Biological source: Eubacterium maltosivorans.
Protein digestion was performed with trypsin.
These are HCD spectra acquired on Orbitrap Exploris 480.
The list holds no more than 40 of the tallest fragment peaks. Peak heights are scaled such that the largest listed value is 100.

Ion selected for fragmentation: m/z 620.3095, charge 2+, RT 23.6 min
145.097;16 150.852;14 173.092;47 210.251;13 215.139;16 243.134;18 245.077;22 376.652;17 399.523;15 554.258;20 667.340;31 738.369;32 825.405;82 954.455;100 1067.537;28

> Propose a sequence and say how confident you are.
TAIESAIDTYR
Confidence: fairly high, 90%

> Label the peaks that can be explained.
145.097: a(2)
173.092: b(2)
215.139: internal IE-28
243.134: internal IE
554.258: y(4)
667.340: y(5)
825.405: y(7)
954.455: y(8)
1067.537: y(9)